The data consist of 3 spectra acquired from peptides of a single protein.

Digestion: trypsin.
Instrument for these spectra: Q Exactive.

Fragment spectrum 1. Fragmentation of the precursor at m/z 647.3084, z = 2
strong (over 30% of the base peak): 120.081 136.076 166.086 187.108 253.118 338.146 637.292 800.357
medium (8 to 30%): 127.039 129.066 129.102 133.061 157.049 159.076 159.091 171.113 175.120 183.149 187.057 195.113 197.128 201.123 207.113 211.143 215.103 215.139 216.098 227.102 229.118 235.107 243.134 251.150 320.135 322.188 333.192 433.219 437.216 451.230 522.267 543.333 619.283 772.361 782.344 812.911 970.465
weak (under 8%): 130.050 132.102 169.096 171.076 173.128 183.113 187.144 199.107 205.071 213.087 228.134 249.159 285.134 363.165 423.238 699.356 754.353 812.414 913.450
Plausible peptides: {"EAHLADYLGASF": "99%"}
Fragment assignments:
| m/z | ion |
|---|---|
| 120.081 | immonium F |
| 166.086 | y1 |
| 253.118 | y2 |
| 338.146 | b3 |
| 800.357 | b7 |
| 136.076 | immonium Y |
| 637.292 | b6 |
| 619.283 | b6-H2O |
| 235.107 | y2-H2O |
| 320.135 | b3-H2O |
| 451.230 | b4 |
| 970.465 | b9 |
| 522.267 | b5 |
| 772.361 | a7 |
| 251.150 | int. HL |
| 159.076 | int. AS |
| 216.098 | int. GAS |
| 437.216 | int. HLAD |
| 433.219 | b4-H2O |
| 171.113 | int. LG |
| 782.344 | b7-H2O |
| 129.066 | int. GA |
| 322.188 | int. AHL |
| 423.238 | a4 |
| 363.165 | y4-H2O |
| 913.450 | b8 |

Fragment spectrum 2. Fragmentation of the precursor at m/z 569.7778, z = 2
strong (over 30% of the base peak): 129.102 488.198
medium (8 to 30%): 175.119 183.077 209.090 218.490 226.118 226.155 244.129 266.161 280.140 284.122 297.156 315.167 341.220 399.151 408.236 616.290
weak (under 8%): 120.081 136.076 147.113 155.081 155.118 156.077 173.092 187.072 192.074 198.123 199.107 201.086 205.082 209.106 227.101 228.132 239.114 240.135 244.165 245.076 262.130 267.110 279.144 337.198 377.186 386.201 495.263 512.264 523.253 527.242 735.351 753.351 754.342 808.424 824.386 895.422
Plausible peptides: {"DKAAHKPGEDA": "99%"}
Fragment assignments:
| m/z | ion |
|---|---|
| 488.198 | y5 |
| 226.118 | b2-H2O |
| 280.140 | int. AAH |
| 616.290 | y6 |
| 408.236 | int. KAAH |
| 284.122 | int. PGE |
| 315.167 | b3 |
| 244.129 | b2 |
| 297.156 | b3-H2O |
| 399.151 | int. PGED |
| 895.422 | y9 |
| 205.082 | y2 |
| 227.101 | b2-NH3 |
| 824.386 | y8 |
| 337.198 | int. AHK |
| 735.351 | y7-H2O |
| 753.351 | y7 |
| 386.201 | b4 |
| 495.263 | a5 |
| 262.130 | b5^2+ |
| 187.072 | y2-H2O |
| 512.264 | y10^2+ |
| 377.186 | y7^2+ |
| 523.253 | b5 |

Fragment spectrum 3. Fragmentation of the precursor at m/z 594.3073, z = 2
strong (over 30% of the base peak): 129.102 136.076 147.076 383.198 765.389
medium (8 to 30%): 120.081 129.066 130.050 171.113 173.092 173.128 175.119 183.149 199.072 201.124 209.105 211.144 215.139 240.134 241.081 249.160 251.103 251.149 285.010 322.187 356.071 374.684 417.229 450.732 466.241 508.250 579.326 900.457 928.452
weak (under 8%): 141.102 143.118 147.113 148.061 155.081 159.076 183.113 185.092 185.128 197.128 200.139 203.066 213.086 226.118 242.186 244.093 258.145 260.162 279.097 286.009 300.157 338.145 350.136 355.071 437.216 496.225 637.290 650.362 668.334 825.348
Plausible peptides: {"KEAHLADYLGA": "99%"}
Fragment assignments:
| m/z | ion |
|---|---|
| 136.076 | immonium Y |
| 147.076 | y2 |
| 383.198 | b7^2+ |
| 765.389 | b7 |
| 928.452 | b8 |
| 466.241 | b4 |
| 374.684 | b7-NH3^2+ |
| 900.457 | a8 |
| 579.326 | b5 |
| 240.134 | b2-H2O |
| 322.187 | int. AHL |
| 129.066 | y2-H2O |
| 650.362 | b6 |
| 350.136 | int. ADY |
| 437.216 | int. HLAD |
| 338.145 | int. EAH |
| 260.162 | y3 |
| 300.157 | int. LAD |
| 258.145 | b2 |

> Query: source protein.
60S ribosomal protein L6 (AA0117_g6467, A0A177DLR6, Alternaria alternata).

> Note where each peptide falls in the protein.
DKAAHKPGEDA (136-146), KEAHLADYLGA (180-190), EAHLADYLGASF (181-192).

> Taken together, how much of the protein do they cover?
Of the 205 residues in the protein, the peptides cover 24, or 12%.